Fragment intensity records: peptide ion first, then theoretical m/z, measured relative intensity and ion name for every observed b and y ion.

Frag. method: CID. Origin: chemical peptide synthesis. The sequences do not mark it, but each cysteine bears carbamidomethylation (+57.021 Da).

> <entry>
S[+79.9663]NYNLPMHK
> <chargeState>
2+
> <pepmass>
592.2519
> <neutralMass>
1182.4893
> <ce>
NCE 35
M/Z       Relative  ion
-----------------------------
282.049   30        b2
284.172   40        y2
370.200   10        y6 2+
415.212   30        y3
445.112   90        b3
451.731   120       y7 2+
508.753   250       y8 2+
512.265   999       y4
519.199   20        b8 2+
559.155   110       b4
625.349   220       y5
672.239   410       b5
739.392   320       y6
900.332   20        b7
902.455   90        y7
1037.391  110       b8
//

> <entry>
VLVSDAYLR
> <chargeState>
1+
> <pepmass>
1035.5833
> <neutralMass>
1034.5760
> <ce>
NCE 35
M/Z       Relative  ion
-----------------------------
451.266   50        y3
514.287   20        b5
522.303   999       y4
585.324   60        b6
637.330   40        y5
724.362   30        y6
748.388   80        b7
823.431   50        y7
861.472   40        b8
936.515   30        y8
//

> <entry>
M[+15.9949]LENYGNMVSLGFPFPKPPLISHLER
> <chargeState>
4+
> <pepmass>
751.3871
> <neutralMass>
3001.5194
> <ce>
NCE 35
M/Z       Relative  ion
-----------------------------
261.127   60        b2
277.656   20        y4 2+
321.172   10        y5 2+
322.191   10        y8 3+
354.542   20        y9 3+
377.714   30        y6 2+
390.169   70        b3
397.240   20        y10 3+
417.246   20        y3
429.591   20        y11 3+
434.256   20        y7 2+
478.614   20        y12 3+
482.782   40        y8 2+
504.212   50        b4
510.965   180       y13 3+
531.309   110       y9 2+
554.305   40        y4
559.987   180       y14 3+
578.995   70        y15 3+
595.356   60        y10 2+
616.689   100       y16 3+
641.337   80        y5
643.883   190       y11 2+
645.700   200       y17 3+
667.276   160       b5
678.723   160       y18 3+
717.417   160       y12 2+
722.403   160       y19 3+
724.297   260       b6
760.417   50        y20 3+
765.943   899       y13 2+
779.424   230       y21 3+
833.779   210       y22 3+
838.340   170       b7
839.477   410       y14 2+
862.768   70        b23 3+
867.505   60        y7
867.988   999       y15 2+
871.793   460       y23 3+
900.462   60        b24 3+
914.807   210       y24 3+
924.530   270       y16 2+
943.477   80        b25 3+
952.502   160       y25 3+
964.557   150       y8
968.046   899       y17 2+
969.380   549       b8
971.466   60        b17 2+
1017.580  190       y18 2+
1019.992  70        b18 2+
1061.610  190       y9
1068.449  60        b9
1083.101  60        y19 2+
1125.060  20        b20 2+
1140.122  30        y20 2+
1155.481  50        b10
1168.633  40        y21 2+
1189.705  10        y10
1268.565  20        b11
1286.758  10        y11
1325.586  50        b12
1472.655  20        b13
//

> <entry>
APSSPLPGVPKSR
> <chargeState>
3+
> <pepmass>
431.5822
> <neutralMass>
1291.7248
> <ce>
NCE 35
M/Z       Relative  ion
-----------------------------
169.097   120       b2
175.119   10        y1
244.153   80        y4 2+
256.129   30        b3
343.161   60        b4
370.724   150       y7 2+
390.246   10        y3
475.793   370       y9 2+
487.299   80        y4
519.309   190       y10 2+
553.298   120       b6
559.814   10        b12 2+
562.825   999       y11 2+
611.351   70        y12 2+
707.372   30        b8
740.441   50        y7
806.441   10        b9
//

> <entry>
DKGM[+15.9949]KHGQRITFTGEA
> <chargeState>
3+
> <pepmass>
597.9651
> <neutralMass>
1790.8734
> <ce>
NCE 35
M/Z       Relative  ion
-----------------------------
244.129   20        b2
377.167   20        y4
524.235   59        y5
527.764   20        b9 2+
540.278   59        y10 2+
576.281   333       b5
584.306   39        b10 2+
608.807   59        y11 2+
625.283   20        y6
634.830   39        b11 2+
708.364   176       b12 2+
746.372   39        y13 2+
758.888   314       b13 2+
770.361   20        b7
774.883   353       y14 2+
787.399   490       b14 2+
851.920   999       b15 2+
//

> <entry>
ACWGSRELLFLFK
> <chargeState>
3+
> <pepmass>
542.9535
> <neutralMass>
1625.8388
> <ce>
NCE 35
M/Z       Relative  ion
-----------------------------
204.136   10        y3 2+
232.075   80        b2
418.154   10        b3
480.721   20        b8 2+
533.326   40        y8 2+
554.334   30        y4
605.353   100       y10 2+
667.418   50        y5
698.393   999       y11 2+
778.408   40        y12 2+
//